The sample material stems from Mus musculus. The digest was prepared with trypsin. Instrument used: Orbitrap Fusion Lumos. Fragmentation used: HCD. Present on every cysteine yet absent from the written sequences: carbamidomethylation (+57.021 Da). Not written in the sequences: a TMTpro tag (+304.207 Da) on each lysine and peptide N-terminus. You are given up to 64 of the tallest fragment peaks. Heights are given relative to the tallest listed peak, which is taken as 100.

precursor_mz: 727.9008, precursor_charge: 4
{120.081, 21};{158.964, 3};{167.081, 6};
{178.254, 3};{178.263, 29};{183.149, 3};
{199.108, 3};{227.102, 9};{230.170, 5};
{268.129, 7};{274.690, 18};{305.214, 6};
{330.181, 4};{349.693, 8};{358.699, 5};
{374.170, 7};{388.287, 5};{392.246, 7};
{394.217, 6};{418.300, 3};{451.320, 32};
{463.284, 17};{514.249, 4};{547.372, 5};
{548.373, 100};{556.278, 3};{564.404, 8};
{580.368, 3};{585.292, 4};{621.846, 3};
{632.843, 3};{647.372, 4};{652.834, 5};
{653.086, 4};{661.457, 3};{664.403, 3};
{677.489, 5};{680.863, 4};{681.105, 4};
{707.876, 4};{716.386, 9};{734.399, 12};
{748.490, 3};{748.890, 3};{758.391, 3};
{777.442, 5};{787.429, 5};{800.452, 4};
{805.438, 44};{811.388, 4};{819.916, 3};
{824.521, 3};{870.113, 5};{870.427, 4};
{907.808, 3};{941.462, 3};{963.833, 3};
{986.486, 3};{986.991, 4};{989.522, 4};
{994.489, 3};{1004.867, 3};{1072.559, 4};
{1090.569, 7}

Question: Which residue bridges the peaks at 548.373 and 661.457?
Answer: The distance between the peaks is 113.084, which fits the residue mass of leucine or isoleucine (L/I), 113.084.

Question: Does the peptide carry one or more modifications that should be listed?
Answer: No.

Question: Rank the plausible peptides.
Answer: SAPSSAPSTPLSTDAPEFLSIPK
ID confidence: 99%

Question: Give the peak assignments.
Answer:
ion	m/z
y1	451.32
y2	548.37
y2 2+	274.69
y3	661.46
y4	748.49
b1	392.25
b2	463.28
b4	647.37
b5	734.40
b6	805.44
b8	989.52
b9	1090.57
b5-H2O	716.39
b6-H2O	787.43
b9-H2O	1072.56
a6	777.44
internal-TP	199.11
internal-PE	227.10
internal-PEF	374.17
internal-PLSTD	514.25
internal-PLSTDA	585.29
imm(F)	120.08
intact tag	305.21